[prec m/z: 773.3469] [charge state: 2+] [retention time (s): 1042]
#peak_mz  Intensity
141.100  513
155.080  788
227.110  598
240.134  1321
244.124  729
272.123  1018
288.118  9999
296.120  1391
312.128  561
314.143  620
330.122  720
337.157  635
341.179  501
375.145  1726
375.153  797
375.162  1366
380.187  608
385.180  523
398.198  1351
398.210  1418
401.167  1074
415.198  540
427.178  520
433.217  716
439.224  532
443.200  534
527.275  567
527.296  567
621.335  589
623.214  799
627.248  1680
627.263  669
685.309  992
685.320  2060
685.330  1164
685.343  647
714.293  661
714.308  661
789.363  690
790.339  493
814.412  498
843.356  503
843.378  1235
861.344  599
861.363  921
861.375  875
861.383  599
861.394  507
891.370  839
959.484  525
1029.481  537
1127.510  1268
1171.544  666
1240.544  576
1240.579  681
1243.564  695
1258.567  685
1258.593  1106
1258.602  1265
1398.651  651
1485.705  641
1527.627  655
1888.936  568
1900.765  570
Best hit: EAEAPESFPAAASPGD 99%
Modified residues: none
Molecular formula: C66H96N16O27
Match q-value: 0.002
Source protein: Scavenger receptor class F member 1 (SCARF1, Q14162)
Position in protein: 640-655
Taxon: Homo sapiens
Observed mass: 1544.679 Da
Residues the ladder does not order: E1-E3, P5-E6, P9-A10, P14-D16
Peaks accounted for: int(PAA) (240.134), int(AEA) (272.123), y_3 (288.118), b_3-H2O (312.128), b_3 (330.122), y_4 (375.153), int(PAAAS) (398.210), b_4 (401.167), int(EAPE) (427.178), b_6 (627.263), y_8 (685.320), b_7 (714.293), b_8-H2O (843.356), b_8 (861.363), b_10 (1029.481), y_12-H2O (1127.510), b_12 (1171.544), b_13-H2O (1240.544), b_13 (1258.567), y_15-H2O (1398.651)

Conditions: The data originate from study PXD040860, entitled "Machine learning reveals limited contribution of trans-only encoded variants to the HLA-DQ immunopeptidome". Sample source (organism): Homo sapiens. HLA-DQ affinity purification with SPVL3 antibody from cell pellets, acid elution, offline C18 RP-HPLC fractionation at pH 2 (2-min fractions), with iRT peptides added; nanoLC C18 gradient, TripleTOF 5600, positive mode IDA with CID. Recorded for this sample: run type: fraction series; strain: IHW09075; material: HLA-homozygous B lymphoblastoid cells; medium: RPMI with 15% fetal bovine serum and sodium pyruvate; extract: HLA-DQ-bound peptides (SPVL3 antibody affinity eluate); fraction: RP-HPLC fraction 18. No protease was used to prepare these peptides. Instrument of acquisition: TripleTOF 5600.